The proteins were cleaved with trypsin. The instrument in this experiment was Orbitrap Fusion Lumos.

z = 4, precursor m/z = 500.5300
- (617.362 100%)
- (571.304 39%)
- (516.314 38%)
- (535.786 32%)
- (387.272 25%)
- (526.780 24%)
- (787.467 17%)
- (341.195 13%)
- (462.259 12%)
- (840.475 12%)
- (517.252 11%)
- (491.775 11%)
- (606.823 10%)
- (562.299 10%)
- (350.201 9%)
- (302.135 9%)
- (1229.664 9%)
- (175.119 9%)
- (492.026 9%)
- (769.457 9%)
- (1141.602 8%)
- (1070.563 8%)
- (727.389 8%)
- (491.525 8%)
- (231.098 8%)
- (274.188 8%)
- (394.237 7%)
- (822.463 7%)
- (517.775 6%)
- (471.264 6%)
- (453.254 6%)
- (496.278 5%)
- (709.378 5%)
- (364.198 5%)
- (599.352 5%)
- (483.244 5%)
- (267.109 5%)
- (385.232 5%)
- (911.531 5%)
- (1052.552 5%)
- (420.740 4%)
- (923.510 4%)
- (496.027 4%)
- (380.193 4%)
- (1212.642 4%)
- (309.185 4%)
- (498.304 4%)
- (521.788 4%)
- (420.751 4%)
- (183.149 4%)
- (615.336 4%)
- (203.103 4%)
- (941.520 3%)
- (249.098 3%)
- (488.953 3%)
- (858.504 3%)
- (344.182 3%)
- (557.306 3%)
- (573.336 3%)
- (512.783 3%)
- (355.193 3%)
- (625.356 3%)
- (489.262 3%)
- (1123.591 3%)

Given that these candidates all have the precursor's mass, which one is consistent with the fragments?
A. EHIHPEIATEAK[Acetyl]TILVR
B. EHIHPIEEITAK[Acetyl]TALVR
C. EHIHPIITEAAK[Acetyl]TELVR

C

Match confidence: fairly confident, 90%
Ions assigned: 175.12 = y1, 274.19 = y2, 387.27 = y3, 516.31 = y4, 617.36 = y5, 309.19 = y5++, 787.47 = y6, 394.24 = y6++, 858.50 = y7, 267.11 = b2, 380.19 = b3, 517.25 = b4, 727.39 = b6, 364.20 = b6++, 840.48 = b7, 420.74 = b7++, 941.52 = b8, 471.26 = b8++, 1070.56 = b9, 535.79 = b9++, 1141.60 = b10, 571.30 = b10++, 1212.64 = b11, 606.82 = b11++, 498.30 = y4-H2O, 599.35 = y5-H2O, 769.46 = y6-H2O, 385.23 = y6-H2O++, 420.75 = y7-H2O++, 911.53 = y8-H2O, 249.10 = b2-H2O, 709.38 = b6-H2O, 355.19 = b6-H2O++, 822.46 = b7-H2O, 923.51 = b8-H2O, 462.26 = b8-H2O++, 1052.55 = b9-H2O, 526.78 = b9-H2O++, 1123.59 = b10-H2O, 562.30 = b10-H2O++, 496.03 = precursor-H2O++++, 496.28 = precursor-NH3++++, 203.10 = internal TE-CO, 231.10 = internal TE, 302.14 = internal TEA, 344.18 = internal ITE, 625.36 = internal PIITEA